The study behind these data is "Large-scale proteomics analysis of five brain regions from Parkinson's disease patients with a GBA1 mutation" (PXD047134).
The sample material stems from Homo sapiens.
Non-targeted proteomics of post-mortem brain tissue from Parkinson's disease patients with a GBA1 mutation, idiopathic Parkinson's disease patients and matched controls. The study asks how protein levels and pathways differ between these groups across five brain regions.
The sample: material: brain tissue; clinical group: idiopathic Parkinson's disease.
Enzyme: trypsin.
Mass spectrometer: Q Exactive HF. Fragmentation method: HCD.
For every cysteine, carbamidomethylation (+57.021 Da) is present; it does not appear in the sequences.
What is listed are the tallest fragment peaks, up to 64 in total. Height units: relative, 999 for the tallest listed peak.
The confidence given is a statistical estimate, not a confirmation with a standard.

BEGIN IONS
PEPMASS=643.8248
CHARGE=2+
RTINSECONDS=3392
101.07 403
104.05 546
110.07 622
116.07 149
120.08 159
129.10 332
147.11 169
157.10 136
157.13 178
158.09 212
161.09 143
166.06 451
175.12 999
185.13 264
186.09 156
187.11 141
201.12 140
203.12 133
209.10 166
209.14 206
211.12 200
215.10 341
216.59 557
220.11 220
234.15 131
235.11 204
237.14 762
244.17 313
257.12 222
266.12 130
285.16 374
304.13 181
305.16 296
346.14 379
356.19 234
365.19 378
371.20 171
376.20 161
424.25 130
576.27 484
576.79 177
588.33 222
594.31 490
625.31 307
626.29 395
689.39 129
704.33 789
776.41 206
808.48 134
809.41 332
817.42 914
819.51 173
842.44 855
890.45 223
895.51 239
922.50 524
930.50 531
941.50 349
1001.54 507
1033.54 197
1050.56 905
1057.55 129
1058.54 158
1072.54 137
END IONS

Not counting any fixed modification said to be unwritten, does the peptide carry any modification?
Negative.

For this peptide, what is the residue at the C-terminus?
Lysine, symbol K.

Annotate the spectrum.
147.11	y1 +K
234.15	y2 +S
371.20	y3 +H
842.44	y7
941.50	y8 +V
1072.54	y9 +M
215.10	b2 +VD
346.14	b3 +M
129.10	y1-H2O
187.11	a2
101.07	imm Q
104.05	imm M
110.07	imm H

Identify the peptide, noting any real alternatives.
#1 VDMVTEQLHSK	99%
Likely also present: VHQLYETIQR (2+, m/z 643.85): y1 175.12, b2 237.14, b3 365.19, y6 809.41, y7 922.50, y8 1050.56